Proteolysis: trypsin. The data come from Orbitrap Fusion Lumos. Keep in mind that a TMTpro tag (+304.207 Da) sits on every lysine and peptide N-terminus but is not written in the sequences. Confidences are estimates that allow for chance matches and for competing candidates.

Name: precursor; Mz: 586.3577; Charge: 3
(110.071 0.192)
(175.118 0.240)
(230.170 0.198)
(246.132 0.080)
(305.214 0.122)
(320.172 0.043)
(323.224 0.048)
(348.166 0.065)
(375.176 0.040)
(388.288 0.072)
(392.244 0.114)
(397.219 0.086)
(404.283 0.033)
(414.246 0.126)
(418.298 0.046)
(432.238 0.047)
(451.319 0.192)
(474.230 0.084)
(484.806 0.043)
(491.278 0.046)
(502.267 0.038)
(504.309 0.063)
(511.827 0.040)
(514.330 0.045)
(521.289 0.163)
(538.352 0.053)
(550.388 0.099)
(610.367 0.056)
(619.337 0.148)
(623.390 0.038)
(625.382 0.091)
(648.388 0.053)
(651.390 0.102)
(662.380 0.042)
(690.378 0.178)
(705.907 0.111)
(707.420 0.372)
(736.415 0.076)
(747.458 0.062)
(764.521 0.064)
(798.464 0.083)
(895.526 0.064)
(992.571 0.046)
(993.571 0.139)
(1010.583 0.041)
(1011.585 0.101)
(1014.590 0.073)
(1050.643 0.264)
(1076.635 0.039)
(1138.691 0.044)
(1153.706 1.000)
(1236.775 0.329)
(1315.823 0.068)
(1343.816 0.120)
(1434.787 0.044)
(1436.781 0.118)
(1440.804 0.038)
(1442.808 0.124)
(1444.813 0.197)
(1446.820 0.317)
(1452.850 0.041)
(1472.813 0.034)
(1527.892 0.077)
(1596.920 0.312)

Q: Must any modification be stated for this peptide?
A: None.

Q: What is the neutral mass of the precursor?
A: The m/z less the proton mass (1.00728), all multiplied by 3, is 1756.051 Da.

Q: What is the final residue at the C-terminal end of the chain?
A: Arginine, written R.

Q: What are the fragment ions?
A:
y1 175.12
y4 414.25
y6 610.37
y7 707.42
y9 1236.78
b1 392.24
b2 521.29
b4 1050.64
b7 1343.82
y4-NH3 397.22
b9-H2O++ 747.46
a7 1315.82
cleaved tag 305.21

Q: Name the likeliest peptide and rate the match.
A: SEPKPPVPAAR
Est. probability: 0.99

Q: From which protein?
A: Rab11 family-interacting protein 1 (Rab11fip1, Q9D620), residues 517 to 527.